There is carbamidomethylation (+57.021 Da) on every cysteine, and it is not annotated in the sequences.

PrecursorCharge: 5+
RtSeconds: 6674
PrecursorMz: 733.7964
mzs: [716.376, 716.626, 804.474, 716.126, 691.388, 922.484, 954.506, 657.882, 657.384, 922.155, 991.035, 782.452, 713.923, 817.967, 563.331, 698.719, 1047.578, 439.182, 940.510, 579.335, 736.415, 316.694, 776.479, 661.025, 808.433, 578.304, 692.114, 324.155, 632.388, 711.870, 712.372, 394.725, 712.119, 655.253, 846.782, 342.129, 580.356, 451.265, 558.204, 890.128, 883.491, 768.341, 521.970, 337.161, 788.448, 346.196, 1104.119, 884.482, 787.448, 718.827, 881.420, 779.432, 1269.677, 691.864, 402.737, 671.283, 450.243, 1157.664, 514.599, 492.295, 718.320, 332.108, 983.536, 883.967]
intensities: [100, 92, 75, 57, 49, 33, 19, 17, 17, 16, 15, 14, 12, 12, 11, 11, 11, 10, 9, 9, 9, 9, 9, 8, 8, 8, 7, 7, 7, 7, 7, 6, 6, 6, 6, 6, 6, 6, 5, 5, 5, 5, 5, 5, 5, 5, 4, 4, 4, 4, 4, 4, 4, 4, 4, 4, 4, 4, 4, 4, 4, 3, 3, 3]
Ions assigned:
* 632.388 = y5
* 316.694 = y5++
* 1157.664 = y10
* 579.335 = y10++
* 657.384 = y12++ +GV
* 713.923 = y13++ +L
* 782.452 = y14++ +H
* 521.970 = y14+++
* 817.967 = y15++ +A
* 883.491 = y16++ +M
* 940.510 = y17++ +N
* 991.035 = y18++ +T
* 661.025 = y18+++
* 1047.578 = y19++ +I
* 698.719 = y19+++
* 1104.119 = y20++ +I
* 736.415 = y20+++
* 779.432 = y21+++ +E
* 808.433 = y22+++ +S
* 1269.677 = y23++ +D
* 846.782 = y23+++
* 922.155 = y25+++ +PE
* 954.506 = y26+++ +P
* 492.295 = b4
* 563.331 = b5 +A
* 691.388 = b6 +Q
* 346.196 = b6++
* 804.474 = b7 +I
* 402.737 = b7++
* 451.265 = b8++ +P
* 787.448 = b7-NH3
* 776.479 = a7
* 324.155 = int PPE
* 332.108 = int EDS
* 337.161 = int QHA
* 342.129 = int PED
* 439.182 = int PPED
* 450.243 = int IQHA
* 558.204 = int PEDSE
* 655.253 = int PPEDSE
* 671.283 = int PEDSEI
* 657.882 = y12++ isotope
* 922.484 = y25+++ isotope
Candidate sequences:
- LIQHAQIPPEDSEIITNMAHLGVPIVTDSTLRR (prob. 0.99)
PTMs: none | Chemical formula: C160H266N46O50S | Precursor mass error: +1.3 ppm | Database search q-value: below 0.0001 | Observed mass: 3663.946 Da

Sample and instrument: In terms of species, the sample is from Mus musculus. The sample: material: retina; genotype: Pde6b rd10 homozygous; health: retinitis pigmentosa model; time: postnatal day 38; setting: dark rearing to postnatal day 28, then cyclic light rearing for 9 days; sex: male. The digest was prepared with trypsin. How were the spectra acquired? On Q Exactive, using HCD.